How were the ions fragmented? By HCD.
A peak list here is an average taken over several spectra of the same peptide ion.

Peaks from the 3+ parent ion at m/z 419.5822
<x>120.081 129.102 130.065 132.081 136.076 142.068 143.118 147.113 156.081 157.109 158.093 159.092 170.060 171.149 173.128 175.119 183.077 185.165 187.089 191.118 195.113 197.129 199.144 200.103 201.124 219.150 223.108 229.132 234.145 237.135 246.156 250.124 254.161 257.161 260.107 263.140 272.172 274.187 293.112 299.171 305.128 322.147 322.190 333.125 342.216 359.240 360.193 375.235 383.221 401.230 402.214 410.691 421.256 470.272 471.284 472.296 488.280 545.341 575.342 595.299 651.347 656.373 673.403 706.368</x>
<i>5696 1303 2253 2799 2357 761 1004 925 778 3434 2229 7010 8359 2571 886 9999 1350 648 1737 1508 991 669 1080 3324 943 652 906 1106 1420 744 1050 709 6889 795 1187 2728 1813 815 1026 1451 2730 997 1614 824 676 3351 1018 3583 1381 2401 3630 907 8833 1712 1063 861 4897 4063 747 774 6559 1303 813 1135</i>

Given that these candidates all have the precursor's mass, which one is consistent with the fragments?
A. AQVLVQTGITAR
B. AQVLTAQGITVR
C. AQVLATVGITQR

AQVLTAQGITVR, choice B. b and y ions matched in the spectrum: 4 for A, 7 for B and 4 for C.

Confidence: firm
Explained peaks:
| m/z | ion |
|---|---|
| 157.109 | y1-18 |
| 158.093 | y1-17 |
| 175.119 | y1 |
| 183.077 | b2-17 |
| 200.103 | b2 |
| 257.161 | y2-17 |
| 274.187 | y2 |
| 299.171 | b3 |
| 375.235 | y3 |
| 545.341 | y5 |
| 656.373 | y6-17 |
| 673.403 | y6 |